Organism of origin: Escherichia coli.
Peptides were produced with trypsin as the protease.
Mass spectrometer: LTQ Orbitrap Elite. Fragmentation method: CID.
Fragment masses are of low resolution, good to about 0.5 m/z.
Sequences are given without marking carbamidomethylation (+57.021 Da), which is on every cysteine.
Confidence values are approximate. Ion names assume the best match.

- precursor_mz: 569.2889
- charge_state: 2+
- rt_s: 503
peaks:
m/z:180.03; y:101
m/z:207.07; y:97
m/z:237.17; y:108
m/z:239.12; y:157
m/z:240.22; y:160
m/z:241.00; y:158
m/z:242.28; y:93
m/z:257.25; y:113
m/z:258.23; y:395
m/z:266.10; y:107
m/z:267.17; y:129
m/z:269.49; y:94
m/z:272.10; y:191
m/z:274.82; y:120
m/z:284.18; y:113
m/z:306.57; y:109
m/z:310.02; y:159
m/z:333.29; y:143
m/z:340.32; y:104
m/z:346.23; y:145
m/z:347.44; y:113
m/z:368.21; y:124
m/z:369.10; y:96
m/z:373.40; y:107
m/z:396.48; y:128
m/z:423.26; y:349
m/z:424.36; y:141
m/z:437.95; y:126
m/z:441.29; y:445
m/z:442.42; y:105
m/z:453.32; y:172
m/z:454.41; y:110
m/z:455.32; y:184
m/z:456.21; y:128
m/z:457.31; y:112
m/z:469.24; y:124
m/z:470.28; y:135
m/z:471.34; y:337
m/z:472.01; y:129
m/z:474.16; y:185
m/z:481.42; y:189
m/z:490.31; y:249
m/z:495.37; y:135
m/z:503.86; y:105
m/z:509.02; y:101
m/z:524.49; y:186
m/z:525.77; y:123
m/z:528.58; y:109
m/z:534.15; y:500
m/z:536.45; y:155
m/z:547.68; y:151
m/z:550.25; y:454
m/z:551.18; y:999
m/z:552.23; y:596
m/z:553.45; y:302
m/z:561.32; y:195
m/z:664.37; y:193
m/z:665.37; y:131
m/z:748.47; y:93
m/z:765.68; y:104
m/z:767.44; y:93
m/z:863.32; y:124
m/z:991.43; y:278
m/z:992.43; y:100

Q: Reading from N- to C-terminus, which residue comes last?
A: Lysine, i.e. K.

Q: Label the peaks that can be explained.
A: 346.23 -> y3+, 474.16 -> y4+, 258.23 -> b2+, 373.40 -> b3+, 536.45 -> b4+, 664.37 -> b5+, 991.43 -> b8+, 257.25 -> y2-H2O+, 240.22 -> b2-H2O+, 992.43 -> b8+ isotope

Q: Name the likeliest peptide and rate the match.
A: TRDYQQAQK
ID confidence: confident, 99%
Other possibilities: none